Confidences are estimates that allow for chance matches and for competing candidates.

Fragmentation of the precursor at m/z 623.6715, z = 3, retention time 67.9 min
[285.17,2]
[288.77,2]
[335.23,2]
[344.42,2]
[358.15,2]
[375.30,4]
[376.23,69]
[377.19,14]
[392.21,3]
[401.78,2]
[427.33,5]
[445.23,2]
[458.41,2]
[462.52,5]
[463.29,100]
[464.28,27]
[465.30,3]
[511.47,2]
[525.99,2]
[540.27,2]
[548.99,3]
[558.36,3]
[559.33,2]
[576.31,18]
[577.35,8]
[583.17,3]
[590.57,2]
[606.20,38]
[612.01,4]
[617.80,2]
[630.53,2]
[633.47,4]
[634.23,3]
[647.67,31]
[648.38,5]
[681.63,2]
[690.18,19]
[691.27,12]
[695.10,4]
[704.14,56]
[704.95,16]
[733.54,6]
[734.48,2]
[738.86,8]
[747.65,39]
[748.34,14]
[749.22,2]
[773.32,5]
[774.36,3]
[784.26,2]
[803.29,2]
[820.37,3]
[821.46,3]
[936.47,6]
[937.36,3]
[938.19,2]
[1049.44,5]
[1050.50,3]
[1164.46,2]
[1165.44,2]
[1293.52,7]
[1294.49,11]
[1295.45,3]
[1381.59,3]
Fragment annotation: y1 376.23; y2 463.29; y3 576.31; y5 820.37; y7^2+ 548.99; b6 773.32; b7 936.47; b8 1049.44; b9 1164.46; b10 1293.52; b10^2+ 647.67; b11^2+ 704.14; b12^2+ 747.65; y1-18 358.15; y3-18 558.36; b12-18^2+ or b12-17^2+ 738.86; y1 iso1 377.19; y2 iso1 464.28; y3 iso1 577.35; b6 iso1 774.36; b7 iso1 937.36; b8 iso1 1050.50
Best candidate: FHFIDIYLDELSK(+229.16) - almost certain
Modifications: a TMT 6/10/11-plex tag on K13
Formula: C87[13C]4H134N17[15N]O24
Monoisotopic mass: 1867.9923 Da
Intensity explained: 67%
Cleavages seen: 7 of 12
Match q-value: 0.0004
Residues whose order the peaks leave open: F1-I6

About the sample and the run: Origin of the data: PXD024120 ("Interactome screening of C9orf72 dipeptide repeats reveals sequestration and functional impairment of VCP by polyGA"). Sample organism: Homo sapiens. Conditions of this sample: strain: HEK293T; material: cells; extract: streptavidin pull-down of biotinylated proteins; mixed conditions: BioID2 alone, BioID2-polyGP, -polyGA, -polyPA, -polyGR, -polyPR, pools. Digested with trypsin. The instrument was Orbitrap Fusion Lumos, and the fragmentation method was CID. Expect fragment mass errors of up to 0.5 m/z.